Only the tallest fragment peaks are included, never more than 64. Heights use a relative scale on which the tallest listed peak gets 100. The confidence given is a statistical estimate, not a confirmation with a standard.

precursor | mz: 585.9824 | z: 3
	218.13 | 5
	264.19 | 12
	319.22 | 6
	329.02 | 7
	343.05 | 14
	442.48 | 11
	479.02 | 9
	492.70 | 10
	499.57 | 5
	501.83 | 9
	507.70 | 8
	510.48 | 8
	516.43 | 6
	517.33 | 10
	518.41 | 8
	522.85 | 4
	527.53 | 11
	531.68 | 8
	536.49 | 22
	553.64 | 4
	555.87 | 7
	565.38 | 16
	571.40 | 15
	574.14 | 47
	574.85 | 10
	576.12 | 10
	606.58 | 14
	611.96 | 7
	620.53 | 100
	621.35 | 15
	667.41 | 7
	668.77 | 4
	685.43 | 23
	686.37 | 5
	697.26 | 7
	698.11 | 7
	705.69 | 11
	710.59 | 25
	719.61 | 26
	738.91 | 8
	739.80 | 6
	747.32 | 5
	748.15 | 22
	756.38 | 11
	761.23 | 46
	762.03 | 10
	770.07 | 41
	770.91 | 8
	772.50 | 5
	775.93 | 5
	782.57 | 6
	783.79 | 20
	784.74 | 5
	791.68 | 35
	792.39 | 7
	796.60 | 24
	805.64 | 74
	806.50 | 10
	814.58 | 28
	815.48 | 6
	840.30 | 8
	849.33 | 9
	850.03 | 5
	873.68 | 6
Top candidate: RRLEEAQTSPAPTTAK [almost certain]
Chemical formula: C73H126N24O26
Calculated monoisotopic mass: 1754.9275 Da
Bonds covered: 7 of 15
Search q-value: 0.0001
Protein's organism: Trypanosoma brucei
Order not shown by the fragments: R1-Q7, P10-A11, P12-T13
Fragment matches:
b11++ 620.53
b15++ 805.64
b14++ 770.07
b13++ 719.61
b13-H2O++ 710.59
b15-H2O++ 796.60
y7+ 685.43
b9++ 536.49
y6-NH3+ 571.40
b5++ or y7++ 343.05
b7++ 442.48
y5+ 517.33
y3+ 319.22
y7+ isotope 686.37
y2+ 218.13
y8+ 772.50

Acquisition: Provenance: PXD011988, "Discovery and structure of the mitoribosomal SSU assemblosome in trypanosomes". Organism(s): Trypanosoma brucei brucei TREU927. The sample: strain: TREU927; material: affinity-purified mitoribosomal small subunit assembly intermediate. Proteolysis was carried out with trypsin. Mass spectrometer: LTQ Orbitrap Elite. Fragment m/z values are accurate only to about 0.5.